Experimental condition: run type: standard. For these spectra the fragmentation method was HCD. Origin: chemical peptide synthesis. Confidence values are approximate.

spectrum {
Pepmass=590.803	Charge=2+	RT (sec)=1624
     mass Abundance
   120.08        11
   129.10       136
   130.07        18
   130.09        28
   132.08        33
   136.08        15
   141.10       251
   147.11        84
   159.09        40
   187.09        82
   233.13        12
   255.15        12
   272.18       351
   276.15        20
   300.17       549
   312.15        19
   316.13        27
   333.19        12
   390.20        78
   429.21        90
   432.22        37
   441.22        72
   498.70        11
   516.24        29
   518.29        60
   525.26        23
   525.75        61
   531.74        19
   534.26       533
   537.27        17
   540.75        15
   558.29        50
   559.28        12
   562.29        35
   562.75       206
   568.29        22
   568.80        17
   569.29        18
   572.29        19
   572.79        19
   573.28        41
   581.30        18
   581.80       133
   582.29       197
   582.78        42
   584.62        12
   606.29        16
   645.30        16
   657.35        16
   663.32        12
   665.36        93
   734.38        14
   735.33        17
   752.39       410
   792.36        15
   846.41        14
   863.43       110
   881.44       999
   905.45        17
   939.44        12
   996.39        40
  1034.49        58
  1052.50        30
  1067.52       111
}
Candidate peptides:
* LWESFKNEK 0.99
Backbone bonds with an ion: 8 of 8
Measured neutral mass: 1179.591 Da
Residues whose order the peaks leave open: none
Interpreted peaks: 881.44 (y(7)), 300.17 (b(2)), 534.26 (y(8)++), 752.39 (y(6)), 272.18 (a(2)), 582.29 (precursor-NH3++), 129.10 (y(1)-H2O), 581.80 (precursor-H2O++), 1067.52 (y(8)), 863.43 (y(7)-H2O), 665.36 (y(5)), 429.21 (b(3)), 147.11 (y(1)), 390.20 (y(3)), 441.22 (y(7)++), 525.75 (y(8)-NH3++), 518.29 (y(4)), 1034.49 (b(8)), 159.09 (immonium W), 432.22 (y(7)-H2O++), 516.24 (b(4)), 130.09 (y(1)-NH3), 316.13 (int(WE)), 525.26 (y(8)-H2O++), 276.15 (y(2)), 905.45 (b(7)), 645.30 (b(5)-H2O), 734.38 (y(6)-H2O), 663.32 (b(5)), 120.08 (immonium F)